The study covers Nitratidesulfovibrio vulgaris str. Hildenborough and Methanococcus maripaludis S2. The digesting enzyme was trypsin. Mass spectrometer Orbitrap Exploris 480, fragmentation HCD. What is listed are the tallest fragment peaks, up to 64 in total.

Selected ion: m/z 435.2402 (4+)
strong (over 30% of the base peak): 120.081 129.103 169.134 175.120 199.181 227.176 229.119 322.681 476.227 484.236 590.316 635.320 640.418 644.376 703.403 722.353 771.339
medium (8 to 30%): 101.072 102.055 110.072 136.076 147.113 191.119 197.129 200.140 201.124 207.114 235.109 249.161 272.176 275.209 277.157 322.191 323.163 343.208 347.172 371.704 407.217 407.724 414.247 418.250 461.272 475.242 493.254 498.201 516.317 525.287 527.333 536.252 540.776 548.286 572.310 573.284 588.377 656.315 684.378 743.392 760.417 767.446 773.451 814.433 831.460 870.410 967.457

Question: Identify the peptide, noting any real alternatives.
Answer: QLHNPVAFQIEGEKK
ID confidence: near certain, 99%
Not ruled out: none close

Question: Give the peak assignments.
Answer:
- y1, 147.113
- y2, 275.209
- y4, 461.272
- y6, 703.403
- y7, 831.460
- y9^2, 525.287
- b4, 493.254
- b7, 760.417
- y1-H2O, 129.103
- y5-H2O, 572.310
- y7-NH3, 814.433
- y7-NH3^2, 407.724
- b4-H2O, 475.242
- b4-NH3, 476.227
- b5-NH3, 573.284
- b7-NH3, 743.392
- b7-H2O^2, 371.704
- a1, 101.072
- internal AFQ, 347.172
- imm E, 102.055
- imm H, 110.072
- imm F, 120.081

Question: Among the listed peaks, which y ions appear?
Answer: y1, y2, y4, y6, y7 and y9.

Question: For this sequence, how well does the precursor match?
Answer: Theory gives m/z 435.2375; the error is then +6.2 ppm.

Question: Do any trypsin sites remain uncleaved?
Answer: 1, on the C-terminal side of K14.

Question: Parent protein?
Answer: Formate dehydrogenase, alpha subunit, selenocysteine-containing (fdnG-1, Q72EJ1, Nitratidesulfovibrio vulgaris), residues 855 to 869.